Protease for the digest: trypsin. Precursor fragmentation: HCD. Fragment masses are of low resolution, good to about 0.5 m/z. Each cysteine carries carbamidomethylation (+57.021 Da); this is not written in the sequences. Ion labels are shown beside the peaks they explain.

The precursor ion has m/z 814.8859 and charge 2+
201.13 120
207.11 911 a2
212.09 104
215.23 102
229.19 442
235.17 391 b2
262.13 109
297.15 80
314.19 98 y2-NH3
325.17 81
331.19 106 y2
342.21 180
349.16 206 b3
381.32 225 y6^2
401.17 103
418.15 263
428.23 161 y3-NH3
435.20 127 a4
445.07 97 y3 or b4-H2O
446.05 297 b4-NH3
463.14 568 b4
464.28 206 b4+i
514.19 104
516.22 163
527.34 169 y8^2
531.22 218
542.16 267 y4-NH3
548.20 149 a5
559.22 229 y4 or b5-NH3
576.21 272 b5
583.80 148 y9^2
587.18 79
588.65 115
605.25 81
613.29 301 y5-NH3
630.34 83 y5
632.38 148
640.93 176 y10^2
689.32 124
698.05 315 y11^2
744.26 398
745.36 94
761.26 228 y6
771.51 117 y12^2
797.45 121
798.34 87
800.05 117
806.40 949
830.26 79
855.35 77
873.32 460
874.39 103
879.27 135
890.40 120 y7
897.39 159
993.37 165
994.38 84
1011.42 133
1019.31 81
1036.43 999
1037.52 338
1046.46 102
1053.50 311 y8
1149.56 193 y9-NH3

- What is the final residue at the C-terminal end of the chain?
  Arginine [R].

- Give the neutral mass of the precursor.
  First m/z − 1.00728, then × 2: 1627.757 Da.

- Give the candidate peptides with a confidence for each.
  SFNNIYEMANNRR
Assignment confidence: very strong

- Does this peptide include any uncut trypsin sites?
  1 altogether: after R12.